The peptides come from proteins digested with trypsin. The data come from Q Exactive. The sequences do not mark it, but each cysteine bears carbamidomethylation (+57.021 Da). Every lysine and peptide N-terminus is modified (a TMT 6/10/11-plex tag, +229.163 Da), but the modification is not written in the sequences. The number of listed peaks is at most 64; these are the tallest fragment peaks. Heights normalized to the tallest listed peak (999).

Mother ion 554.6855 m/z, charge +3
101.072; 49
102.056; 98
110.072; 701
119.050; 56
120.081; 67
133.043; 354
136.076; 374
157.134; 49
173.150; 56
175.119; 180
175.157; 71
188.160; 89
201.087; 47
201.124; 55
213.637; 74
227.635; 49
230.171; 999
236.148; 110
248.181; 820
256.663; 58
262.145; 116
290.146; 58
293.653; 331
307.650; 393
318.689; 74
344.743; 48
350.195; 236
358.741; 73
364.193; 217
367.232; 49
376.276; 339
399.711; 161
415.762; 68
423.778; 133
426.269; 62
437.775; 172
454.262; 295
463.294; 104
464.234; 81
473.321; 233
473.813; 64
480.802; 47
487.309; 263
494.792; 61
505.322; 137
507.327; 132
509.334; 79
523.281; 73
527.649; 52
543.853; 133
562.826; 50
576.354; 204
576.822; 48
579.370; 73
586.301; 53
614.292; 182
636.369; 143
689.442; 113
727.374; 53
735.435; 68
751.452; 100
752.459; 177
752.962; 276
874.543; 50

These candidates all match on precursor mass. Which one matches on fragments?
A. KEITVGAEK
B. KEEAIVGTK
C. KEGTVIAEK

Pick C, KEGTVIAEK. Matched b and y ions: 6 for A, 2 for B and 10 for C.

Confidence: 99%
Assignments: y(1) (376.276) | y(2) (505.322) | y(3) (576.354) | y(4) (689.442) | b(2)(2+) (358.741) | b(4) (874.543) | b(4)(2+) (437.775) | b(5)(2+) (487.309) | b(6)(2+) (543.853) | b(7)(2+) (579.370) | E immonium (102.056) | cleaved tag (230.171)